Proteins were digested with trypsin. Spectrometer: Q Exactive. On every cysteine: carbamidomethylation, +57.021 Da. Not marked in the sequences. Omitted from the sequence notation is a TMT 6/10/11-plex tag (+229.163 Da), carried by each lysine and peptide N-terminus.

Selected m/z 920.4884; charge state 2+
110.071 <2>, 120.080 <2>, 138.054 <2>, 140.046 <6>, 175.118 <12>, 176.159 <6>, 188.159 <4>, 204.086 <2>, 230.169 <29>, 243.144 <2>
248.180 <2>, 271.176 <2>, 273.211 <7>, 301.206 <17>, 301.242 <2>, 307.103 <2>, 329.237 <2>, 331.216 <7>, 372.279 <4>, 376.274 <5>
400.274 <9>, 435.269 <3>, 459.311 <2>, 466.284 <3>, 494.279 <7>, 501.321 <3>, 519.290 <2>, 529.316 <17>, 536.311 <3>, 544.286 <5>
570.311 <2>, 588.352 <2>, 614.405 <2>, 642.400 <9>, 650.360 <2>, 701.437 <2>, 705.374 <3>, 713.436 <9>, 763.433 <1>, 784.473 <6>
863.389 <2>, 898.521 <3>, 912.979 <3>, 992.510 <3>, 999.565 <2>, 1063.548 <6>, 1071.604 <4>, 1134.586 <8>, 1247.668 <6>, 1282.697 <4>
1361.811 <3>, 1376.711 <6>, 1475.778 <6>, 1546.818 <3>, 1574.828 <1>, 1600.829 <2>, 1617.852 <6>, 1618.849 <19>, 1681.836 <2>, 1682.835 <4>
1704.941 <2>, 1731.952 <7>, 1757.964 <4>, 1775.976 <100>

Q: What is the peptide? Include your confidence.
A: AVELAANTTGM[+15.9949]TFIR
Probability correct: 0.99

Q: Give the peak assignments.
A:
cleaved tag 230.169
b1 301.206
b3 529.316
y1 175.118
b2 400.274
b4 642.400
b5 713.436
y11-CH4SO 1134.586
a1 273.211
y13-CH4SO 1376.711
y12-CH4SO 1247.668
y14-CH4SO 1475.778
b6 784.473
y10-CH4SO 1063.548
a2 372.279
y3 435.269
y9-CH4SO 992.510
b7 898.521
a3 501.321
F immonium 120.080
y4-NH3 519.290
y2-NH3 271.176
a4 614.405
b8 999.565